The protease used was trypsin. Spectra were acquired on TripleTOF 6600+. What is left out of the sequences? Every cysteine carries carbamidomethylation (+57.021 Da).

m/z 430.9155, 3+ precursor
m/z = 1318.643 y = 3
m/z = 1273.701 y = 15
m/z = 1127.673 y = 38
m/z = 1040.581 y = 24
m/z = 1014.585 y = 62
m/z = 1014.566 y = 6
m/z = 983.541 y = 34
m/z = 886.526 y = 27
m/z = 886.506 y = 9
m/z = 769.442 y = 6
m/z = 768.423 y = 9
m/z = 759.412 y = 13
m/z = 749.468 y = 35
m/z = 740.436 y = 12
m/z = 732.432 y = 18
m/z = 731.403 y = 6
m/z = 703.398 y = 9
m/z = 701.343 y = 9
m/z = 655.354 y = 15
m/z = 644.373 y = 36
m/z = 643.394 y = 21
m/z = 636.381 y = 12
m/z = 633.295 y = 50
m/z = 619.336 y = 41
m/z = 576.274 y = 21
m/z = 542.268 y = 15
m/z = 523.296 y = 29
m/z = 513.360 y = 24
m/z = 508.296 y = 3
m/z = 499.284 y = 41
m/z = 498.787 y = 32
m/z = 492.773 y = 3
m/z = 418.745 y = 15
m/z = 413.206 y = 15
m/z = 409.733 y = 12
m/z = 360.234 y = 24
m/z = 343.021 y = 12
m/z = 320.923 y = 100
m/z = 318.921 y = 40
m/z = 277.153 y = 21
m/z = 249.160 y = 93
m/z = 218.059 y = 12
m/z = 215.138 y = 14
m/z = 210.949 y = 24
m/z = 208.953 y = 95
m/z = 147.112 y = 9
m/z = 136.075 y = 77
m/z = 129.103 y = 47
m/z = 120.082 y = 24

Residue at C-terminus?
Arginine (R)

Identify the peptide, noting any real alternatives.
YIQHLLYGKR
Confidence in the match: 99%

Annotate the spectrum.
mz,ion
136.08,Imm-Y
249.16,a2
277.15,b2
360.23,y3
499.28,y8-NH3++
523.30,y4
542.27,b4
636.38,y5
655.35,b5
732.43,y6-NH3
749.47,y6
886.53,y7
1014.59,y8
1127.67,y9

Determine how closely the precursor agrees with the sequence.
theoretical_mz=430.9154; error=+0.2 ppm.

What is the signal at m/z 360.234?
What appears at m/z 360.234 is y3, namely the last 3 residues (GKR), charge 1+.